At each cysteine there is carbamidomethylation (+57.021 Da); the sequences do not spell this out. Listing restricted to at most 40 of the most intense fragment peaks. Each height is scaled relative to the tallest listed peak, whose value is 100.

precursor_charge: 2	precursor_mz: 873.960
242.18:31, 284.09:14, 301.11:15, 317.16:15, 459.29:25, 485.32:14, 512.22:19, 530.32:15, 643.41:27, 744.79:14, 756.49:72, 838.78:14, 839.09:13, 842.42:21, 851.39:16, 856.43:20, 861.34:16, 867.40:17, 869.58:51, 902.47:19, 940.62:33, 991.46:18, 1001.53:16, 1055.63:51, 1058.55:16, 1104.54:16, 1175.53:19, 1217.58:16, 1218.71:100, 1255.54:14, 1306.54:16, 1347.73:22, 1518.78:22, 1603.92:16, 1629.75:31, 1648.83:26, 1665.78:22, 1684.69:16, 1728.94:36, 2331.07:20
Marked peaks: y5+ at 459.29; y6+ +A at 530.32; y7+ +L at 643.41; y8+ +I at 756.49; y9+ +I at 869.58; y10+ +A at 940.62; y11+ +D at 1055.63; y12+ +Y at 1218.71; y13+ +E at 1347.73; y15+ +NG at 1518.78; b10+ at 1104.54; b11+ +L at 1217.58; y2-H2O+ at 242.18; b8-NH3+ at 861.34; int NGE at 301.11
Shortlist:
* LDNGEYDAIILAAAGLK (very strong, 99%)
PTMs: none; Explained intensity: 53%; Backbone bonds with an ion: 10 of 16; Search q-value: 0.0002; Protein match: Porphobilinogen deaminase (hemC, A6TGI8)

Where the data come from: Species of origin: Klebsiella pneumoniae subsp. pneumoniae KP5-1. Protease: trypsin. Note that the instrument was TripleTOF 5600.